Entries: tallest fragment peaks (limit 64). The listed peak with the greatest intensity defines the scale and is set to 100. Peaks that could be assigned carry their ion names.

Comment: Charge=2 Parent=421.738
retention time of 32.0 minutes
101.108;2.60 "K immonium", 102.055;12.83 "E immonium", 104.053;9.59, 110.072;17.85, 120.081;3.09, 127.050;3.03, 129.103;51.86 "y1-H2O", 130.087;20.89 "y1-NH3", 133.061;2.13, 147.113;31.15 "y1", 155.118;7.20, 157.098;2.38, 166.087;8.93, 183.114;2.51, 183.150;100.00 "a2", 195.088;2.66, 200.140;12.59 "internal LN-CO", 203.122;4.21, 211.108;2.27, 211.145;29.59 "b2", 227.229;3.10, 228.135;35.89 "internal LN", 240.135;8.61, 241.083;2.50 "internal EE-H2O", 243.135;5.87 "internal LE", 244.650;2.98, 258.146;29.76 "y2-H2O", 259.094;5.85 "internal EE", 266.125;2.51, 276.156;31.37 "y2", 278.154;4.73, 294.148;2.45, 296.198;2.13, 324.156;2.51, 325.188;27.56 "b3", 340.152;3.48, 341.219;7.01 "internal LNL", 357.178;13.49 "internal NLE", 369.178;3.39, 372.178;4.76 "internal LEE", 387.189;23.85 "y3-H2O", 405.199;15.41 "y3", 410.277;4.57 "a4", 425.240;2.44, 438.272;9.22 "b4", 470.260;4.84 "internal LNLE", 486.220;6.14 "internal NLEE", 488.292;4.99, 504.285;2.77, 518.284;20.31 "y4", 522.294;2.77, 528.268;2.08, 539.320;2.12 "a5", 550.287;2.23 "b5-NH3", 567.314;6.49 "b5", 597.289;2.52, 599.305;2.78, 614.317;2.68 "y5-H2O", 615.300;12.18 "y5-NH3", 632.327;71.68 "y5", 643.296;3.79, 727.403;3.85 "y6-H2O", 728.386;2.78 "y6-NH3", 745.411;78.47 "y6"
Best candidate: PLNLEEK
Confidence: high
Other candidates: -
PTMs: none | Formula: C37H63N9O13 | Calculated mass: 841.4545 Da | Intensity explained: 85% | Source protein: Eukaryotic translation initiation factor 4 gamma 1-like isoform X1 (eif4g1b, A0AC58HE06) | Location: 670-676 | Measured neutral mass: 841.461 Da | Residues the ladder does not order: none

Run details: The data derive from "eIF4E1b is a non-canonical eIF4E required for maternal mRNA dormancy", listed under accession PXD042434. The sample was sourced from Danio rerio. Peptides were produced with trypsin as the protease. Fragmentation method: HCD.